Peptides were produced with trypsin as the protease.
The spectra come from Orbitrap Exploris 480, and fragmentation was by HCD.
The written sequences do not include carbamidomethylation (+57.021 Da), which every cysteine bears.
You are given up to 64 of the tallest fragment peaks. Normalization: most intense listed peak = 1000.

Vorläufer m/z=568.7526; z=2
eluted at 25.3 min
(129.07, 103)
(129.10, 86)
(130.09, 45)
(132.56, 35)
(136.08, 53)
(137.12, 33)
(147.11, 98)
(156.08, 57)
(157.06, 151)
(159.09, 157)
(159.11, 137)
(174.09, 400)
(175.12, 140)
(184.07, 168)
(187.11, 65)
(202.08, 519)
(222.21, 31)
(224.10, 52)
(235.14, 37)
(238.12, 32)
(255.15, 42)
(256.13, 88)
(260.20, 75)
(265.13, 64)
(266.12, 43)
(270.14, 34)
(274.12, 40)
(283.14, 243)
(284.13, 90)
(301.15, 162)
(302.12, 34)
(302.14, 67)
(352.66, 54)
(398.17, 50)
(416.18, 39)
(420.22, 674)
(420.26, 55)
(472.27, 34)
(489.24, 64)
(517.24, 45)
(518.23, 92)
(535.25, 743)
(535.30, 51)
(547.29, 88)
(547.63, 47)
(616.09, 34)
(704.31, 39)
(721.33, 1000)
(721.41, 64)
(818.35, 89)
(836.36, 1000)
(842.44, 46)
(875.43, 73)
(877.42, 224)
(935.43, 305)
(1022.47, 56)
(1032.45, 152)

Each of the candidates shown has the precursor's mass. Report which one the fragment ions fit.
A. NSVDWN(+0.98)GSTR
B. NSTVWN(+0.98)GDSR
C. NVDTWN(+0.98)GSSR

A, which is NSVDWN(+0.98)GSTR.

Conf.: very high
Peak assignments:
  159.09 imm. W
  159.11 internal SV-CO
  174.09 a2
  175.12 y1
  184.07 b2-H2O
  187.11 internal SV
  202.08 b2
  274.12 internal DW-CO
  283.14 b3-H2O
  284.13 b3-NH3
  301.15 b3
  302.12 internal DW
  302.14 internal SVD
  352.66 y6-NH3++
  398.17 b4-H2O
  416.18 b4
  420.22 y4
  517.24 y5-H2O
  518.23 y5-NH3
  535.25 y5
  704.31 y6-NH3
  721.33 y6
  818.35 y7-H2O
  836.36 y7
  935.43 y8
  1022.47 y9